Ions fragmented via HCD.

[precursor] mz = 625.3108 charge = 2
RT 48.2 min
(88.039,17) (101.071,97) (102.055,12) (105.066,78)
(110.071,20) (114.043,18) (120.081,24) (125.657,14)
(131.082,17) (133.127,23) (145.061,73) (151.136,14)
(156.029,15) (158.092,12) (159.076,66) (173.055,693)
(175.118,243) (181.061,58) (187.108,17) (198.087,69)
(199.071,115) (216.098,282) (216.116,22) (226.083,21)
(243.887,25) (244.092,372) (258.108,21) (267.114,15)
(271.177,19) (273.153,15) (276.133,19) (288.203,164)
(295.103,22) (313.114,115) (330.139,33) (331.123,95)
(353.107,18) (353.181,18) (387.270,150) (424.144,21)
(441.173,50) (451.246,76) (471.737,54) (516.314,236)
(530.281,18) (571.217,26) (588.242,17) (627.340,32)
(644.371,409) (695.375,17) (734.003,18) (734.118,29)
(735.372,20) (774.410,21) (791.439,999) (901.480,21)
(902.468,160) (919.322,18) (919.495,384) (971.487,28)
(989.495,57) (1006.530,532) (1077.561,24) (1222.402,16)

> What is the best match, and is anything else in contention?
DGASQFQEVIR [99%]

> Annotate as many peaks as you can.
{"a1": 88.039, "immonium Q": 101.071, "immonium E": 102.055, "immonium F": 120.081, "int(AS-CO)": 131.082, "a2": 145.061, "y1-NH3": 158.092, "int(AS)": 159.076, "b2": 173.055, "y1": 175.118, "a3": 216.098, "b3-H2O": 226.083, "b3": 244.092, "int(QE)": 258.108, "y2-NH3": 271.177, "int(QF)": 276.133, "y2": 288.203, "b4-H2O": 313.114, "b4": 331.123, "y3": 387.270, "b5-H2O": 441.173, "y7-H2O 2+": 451.246, "y4": 516.314, "y9-H2O 2+": 530.281, "b6-H2O": 588.242, "y5-NH3": 627.340, "y5": 644.371, "y6-NH3": 774.410, "y6": 791.439, "y7-H2O": 901.480, "y7-NH3": 902.468, "y7": 919.495, "y8-NH3": 989.495, "y8": 1006.530, "y9": 1077.561}

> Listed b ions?
b2, b3 and b4.

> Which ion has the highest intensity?
m/z 791.439 = y6; the last 6 residues (FQEVIR), charge 1+.